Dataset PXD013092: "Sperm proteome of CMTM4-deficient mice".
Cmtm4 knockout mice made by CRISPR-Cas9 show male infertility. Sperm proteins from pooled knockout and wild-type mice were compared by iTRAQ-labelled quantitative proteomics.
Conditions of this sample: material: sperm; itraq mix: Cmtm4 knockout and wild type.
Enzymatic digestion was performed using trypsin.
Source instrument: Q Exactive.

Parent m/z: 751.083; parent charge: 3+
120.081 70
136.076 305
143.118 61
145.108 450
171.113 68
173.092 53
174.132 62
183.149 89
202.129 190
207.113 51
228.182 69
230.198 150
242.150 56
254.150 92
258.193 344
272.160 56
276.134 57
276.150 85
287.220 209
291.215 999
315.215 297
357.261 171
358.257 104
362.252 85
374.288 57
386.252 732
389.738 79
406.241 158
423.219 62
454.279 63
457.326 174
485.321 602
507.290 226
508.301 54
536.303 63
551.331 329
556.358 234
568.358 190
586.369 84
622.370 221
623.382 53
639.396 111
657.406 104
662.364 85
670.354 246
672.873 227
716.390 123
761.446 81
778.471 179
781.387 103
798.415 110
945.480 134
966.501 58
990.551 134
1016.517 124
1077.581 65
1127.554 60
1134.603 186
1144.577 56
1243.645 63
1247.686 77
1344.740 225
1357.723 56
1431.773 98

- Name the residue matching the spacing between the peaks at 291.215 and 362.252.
  gap=71.037; residue=alanine (A); residue mass=71.037

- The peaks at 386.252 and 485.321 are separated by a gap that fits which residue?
  Difference 99.069, in line with valine (V) (residue mass 99.068).

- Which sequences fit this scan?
  (itraq4)-GIAVTAYSPLGSPDRPYAK(itraq4) (high)

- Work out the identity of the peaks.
  136.076 is imm Y, 143.118 is internal AV-28, 145.108 is cleaved tag, 171.113 is internal AV, 173.092 is internal TA, 202.129 is b1, 254.150 is internal AVT-18, 272.160 is internal AVT, 287.220 is a2, 291.215 is y1, 315.215 is b2, 358.257 is a3, 362.252 is y2, 386.252 is b3, 389.738 is y5(2+), 457.326 is a4, 485.321 is b4, 568.358 is b5-18, 586.369 is b5, 622.370 is y4, 639.396 is b6-18, 657.406 is b6, 672.873 is y11(2+), 716.390 is y12(2+), 761.446 is y5-17, 778.471 is y5, 990.551 is y7, 1077.581 is y8, 1134.603 is y9, 1247.686 is y10, 1344.740 is y11, 1431.773 is y12

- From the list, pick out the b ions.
  b1, b2, b3, b4, b5 and b6.

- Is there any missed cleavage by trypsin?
  Zero.

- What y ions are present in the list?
  y1, y2, y4, y5, y7, y8, y9, y10, y11 and y12.

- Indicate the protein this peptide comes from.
  Aldo-keto reductase family 1 member B7 (Akr1b7, P21300), residues 204 to 222.